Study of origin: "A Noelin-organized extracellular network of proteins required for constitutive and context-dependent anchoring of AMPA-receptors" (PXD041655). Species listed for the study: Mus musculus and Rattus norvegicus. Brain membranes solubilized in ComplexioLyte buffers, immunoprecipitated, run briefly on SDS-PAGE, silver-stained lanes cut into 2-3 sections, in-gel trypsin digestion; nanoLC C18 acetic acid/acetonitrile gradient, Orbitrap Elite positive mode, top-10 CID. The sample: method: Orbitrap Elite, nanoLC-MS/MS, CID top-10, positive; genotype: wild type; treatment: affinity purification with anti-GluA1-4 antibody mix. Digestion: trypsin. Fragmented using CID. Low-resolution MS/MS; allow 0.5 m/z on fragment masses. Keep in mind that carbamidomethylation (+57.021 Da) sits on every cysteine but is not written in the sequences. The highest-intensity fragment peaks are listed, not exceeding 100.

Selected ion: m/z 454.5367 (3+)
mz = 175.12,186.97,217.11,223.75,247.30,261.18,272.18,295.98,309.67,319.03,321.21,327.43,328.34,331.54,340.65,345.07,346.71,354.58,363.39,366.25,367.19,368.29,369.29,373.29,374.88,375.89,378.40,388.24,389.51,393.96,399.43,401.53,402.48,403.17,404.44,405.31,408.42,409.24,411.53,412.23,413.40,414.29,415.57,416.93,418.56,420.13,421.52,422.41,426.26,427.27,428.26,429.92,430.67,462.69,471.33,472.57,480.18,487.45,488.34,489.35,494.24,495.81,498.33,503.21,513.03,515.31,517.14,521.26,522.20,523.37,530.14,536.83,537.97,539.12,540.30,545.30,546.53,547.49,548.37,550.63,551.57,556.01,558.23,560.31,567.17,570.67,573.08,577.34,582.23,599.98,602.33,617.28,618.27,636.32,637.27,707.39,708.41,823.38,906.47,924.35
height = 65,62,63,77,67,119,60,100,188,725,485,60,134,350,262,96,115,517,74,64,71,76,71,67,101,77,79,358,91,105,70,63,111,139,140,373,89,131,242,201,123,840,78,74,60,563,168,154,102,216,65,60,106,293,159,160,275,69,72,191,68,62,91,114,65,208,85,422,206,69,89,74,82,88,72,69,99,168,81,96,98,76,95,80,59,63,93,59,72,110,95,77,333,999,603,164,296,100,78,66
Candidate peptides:
1. ECHLN[Deamidated]ADTVSSK, fairly high, 95%
Chemical formula: C54H88N16O23S | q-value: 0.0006 | Neutral mass: 1360.588 Da
Interpreted peaks: 217.11 [y2-NH3]; 261.18 [y5++]; 319.03 [y6++]; 321.21 [y3]; 328.34 [b5++]; 354.58 [y7++ or b6-H2O++]; 420.13 [y4]; 462.69 [b8-H2O++]; 521.26 [y5]; 536.83 [y10++]; 636.32 [y6]; 707.39 [y7]; 924.35 [b8-H2O]